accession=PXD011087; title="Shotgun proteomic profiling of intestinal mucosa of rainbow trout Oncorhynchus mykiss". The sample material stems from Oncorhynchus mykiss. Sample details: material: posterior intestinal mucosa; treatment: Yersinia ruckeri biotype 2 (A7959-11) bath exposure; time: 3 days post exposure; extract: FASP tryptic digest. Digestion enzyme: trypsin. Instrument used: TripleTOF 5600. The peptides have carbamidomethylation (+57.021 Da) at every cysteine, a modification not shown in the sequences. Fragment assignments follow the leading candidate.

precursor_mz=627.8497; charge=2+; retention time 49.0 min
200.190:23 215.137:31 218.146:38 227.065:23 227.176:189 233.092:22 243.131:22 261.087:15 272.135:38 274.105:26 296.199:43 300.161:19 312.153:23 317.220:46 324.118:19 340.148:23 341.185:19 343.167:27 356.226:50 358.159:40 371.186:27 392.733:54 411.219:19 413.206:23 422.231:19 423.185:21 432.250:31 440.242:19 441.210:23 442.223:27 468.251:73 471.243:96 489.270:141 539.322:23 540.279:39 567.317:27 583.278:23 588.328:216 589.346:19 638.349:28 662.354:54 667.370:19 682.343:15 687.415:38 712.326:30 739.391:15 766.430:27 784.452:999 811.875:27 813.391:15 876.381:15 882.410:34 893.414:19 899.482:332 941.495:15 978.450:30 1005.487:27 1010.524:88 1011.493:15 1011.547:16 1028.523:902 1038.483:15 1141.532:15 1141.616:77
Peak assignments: 218.15 = y(2), 317.22 = y(3), 432.25 = y(4), 489.27 = y(5), 588.33 = y(6), 687.42 = y(7), 784.45 = y(8), 392.73 = y(8)^2+, 899.48 = y(9), 1028.52 = y(10), 1141.62 = y(11), 227.18 = b(2), 471.24 = b(4), 667.37 = b(6), 766.43 = b(7), 1010.52 = y(10)-H2O, 1011.49 = y(10)-NH3, 296.20 = int(PVV), 358.16 = int(LED), 567.32 = int(PVVGDV)
Plausible peptides:
1. LLEDPVVGDVAK (confidence 99%)
PTMs: none
Elemental formula: C56H95N13O19
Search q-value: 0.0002
Observed mass: 1253.685 Da
Residues the ladder does not order: A11-K12